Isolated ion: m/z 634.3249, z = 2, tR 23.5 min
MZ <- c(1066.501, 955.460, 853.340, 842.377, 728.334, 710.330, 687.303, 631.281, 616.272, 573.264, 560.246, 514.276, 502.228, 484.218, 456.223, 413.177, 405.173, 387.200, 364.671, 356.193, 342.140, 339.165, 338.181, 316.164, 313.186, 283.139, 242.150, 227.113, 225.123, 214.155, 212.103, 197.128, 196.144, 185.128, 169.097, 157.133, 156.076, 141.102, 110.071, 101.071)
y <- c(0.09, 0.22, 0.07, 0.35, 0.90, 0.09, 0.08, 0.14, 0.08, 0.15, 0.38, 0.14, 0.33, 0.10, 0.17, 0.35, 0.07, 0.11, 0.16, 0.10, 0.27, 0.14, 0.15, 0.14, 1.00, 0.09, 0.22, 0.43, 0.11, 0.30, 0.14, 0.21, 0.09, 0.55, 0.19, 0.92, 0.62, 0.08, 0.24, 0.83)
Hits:
#1 AIQINPAFADAH (secure)
Mods: none; Chemical formula: C57H86N16O17; Calculated monoisotopic mass: 1266.6357 Da; Error: -0.3 ppm; Cleavage: one end was not made by the enzyme; Order not fixed by the main ion series: A1-I2
Peaks accounted for:
y1: 156.076
y2: 227.113
y3: 342.140
y4: 413.177
y5: 560.246
y6: 631.281
y7: 728.334
y7²⁺: 364.671
y8: 842.377
y9: 955.460
b2: 185.128
b3: 313.186
y7-H2O: 710.330
y10-NH3: 1066.501
a2: 157.133
PA-CO internal: 141.102
PA internal: 169.097
NP internal: 212.103
IQ-CO internal: 214.155
IQ internal: 242.150
NPA internal: 283.139
PAF internal: 316.164
QIN internal: 356.193
PAFA internal: 387.200
AFAD internal: 405.173
PAFAD internal: 502.228
PAFADA internal: 573.264
imm. Q: 101.071
imm. H: 110.071

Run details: The digest was prepared with trypsin. The mass spectrometer used for acquisition was Q Exactive.